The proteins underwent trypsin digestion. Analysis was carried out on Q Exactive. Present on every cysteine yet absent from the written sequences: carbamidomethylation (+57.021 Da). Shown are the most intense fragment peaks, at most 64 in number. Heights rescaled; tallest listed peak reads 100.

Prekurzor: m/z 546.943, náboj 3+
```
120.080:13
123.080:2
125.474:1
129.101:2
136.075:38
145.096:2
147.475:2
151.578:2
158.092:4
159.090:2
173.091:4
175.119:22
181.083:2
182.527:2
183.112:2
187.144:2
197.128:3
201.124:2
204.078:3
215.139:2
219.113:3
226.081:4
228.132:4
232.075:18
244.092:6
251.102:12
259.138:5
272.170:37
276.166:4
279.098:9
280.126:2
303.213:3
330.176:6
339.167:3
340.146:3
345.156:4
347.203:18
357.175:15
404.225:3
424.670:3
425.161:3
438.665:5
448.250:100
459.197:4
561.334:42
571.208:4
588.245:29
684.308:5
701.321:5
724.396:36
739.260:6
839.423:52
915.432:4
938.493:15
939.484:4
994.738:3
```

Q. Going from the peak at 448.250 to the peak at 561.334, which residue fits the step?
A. Gap 113.084: leucine or isoleucine (L/I), residue mass 113.084.

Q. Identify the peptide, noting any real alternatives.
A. ACLNELVDYITATR
Posterior probability: 99%

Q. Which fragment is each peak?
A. 136.075 = Y immonium | 145.096 = internal-TA-CO | 158.092 = y1-NH3 | 173.091 = internal-TA | 175.119 = y1 | 187.144 = internal-IT-CO | 197.128 = internal-IT-H2O | 204.078 = a2 | 215.139 = internal-IT | 226.081 = internal-NE-H2O | 228.132 = internal-LN | 232.075 = b2 | 244.092 = internal-NE | 251.102 = internal-DY-CO | 259.138 = y2-NH3 | 276.166 = y2 | 279.098 = internal-DY | 330.176 = y3-NH3 | 339.167 = internal-LNE-H2O | 345.156 = b3 | 347.203 = y3 | 357.175 = internal-LNE | 448.250 = y4 | 459.197 = b4 | 561.334 = y5 | 588.245 = b5 | 684.308 = b6-NH3 | 701.321 = b6 | 724.396 = y6 | 839.423 = y7 | 938.493 = y8